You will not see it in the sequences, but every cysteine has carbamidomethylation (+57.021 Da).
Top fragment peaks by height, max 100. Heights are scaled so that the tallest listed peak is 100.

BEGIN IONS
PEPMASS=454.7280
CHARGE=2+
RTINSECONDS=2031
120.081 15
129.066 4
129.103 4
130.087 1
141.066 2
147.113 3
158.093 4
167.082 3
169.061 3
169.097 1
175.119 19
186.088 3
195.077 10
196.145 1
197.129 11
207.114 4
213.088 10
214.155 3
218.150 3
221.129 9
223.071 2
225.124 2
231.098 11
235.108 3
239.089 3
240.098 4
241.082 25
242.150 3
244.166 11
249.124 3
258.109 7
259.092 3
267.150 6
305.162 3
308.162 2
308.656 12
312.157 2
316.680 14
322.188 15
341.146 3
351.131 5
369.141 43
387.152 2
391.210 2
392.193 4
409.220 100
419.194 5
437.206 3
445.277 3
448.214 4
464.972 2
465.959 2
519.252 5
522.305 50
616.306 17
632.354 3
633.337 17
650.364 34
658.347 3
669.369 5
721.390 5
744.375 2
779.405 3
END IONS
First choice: EEQISFR, firm
Modifications: none | Backbone bonds with an ion: 6 of 6 | Precursor neutral mass: 907.441 Da | Residues whose order the peaks leave open: none
Peak assignments: 409.22 (y3), 522.31 (y4), 369.14 (b3-H2O), 650.36 (y5), 241.08 (b2-H2O), 175.12 (y1), 633.34 (y5-NH3), 322.19 (y2), 120.08 (Imm-F), 316.68 (y5-H2O²⁺), 231.10 (a2), 258.11 (EQ internal), 240.10 (EQ-H2O internal), 158.09 (y1-NH3), 392.19 (y3-NH3), 207.11 (SF-CO internal), 259.09 (b2), 632.35 (y5-H2O), 305.16 (y2-NH3), 242.15 (QI internal), 779.41 (y6), 214.16 (QI-CO internal), 235.11 (SF internal), 387.15 (b3), 391.21 (y3-H2O)

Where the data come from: Species: Homo sapiens. Enzymatic digestion was performed using trypsin. Method used for fragmentation: HCD.